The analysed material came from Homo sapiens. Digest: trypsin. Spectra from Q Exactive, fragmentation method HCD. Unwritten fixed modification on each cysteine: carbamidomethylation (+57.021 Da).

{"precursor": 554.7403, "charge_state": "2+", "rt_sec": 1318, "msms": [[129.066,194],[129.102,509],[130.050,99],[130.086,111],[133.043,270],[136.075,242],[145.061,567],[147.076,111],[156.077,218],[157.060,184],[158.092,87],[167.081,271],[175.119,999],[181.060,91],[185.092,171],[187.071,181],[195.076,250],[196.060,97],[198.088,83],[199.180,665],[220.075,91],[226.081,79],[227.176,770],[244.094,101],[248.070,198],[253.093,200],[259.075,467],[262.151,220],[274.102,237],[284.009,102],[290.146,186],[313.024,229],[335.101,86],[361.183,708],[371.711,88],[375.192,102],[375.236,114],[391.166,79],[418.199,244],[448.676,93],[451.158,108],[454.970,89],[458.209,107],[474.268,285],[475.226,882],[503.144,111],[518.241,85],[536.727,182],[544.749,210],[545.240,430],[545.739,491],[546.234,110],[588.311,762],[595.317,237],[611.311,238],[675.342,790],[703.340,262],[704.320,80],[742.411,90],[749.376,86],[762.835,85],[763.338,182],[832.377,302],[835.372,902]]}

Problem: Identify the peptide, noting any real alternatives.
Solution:
  SGECSNLADR - secure

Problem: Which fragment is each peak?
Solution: 133.043 C(cam) immonium, 145.061 b2, 158.092 y1-NH3, 175.119 y1, 274.102 b3, 290.146 y2, 361.183 y3, 474.268 y4, 588.311 y5, 675.342 y6, 835.372 y7

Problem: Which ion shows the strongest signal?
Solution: m/z 175.119 = y1; the last residue (R), charge 1+.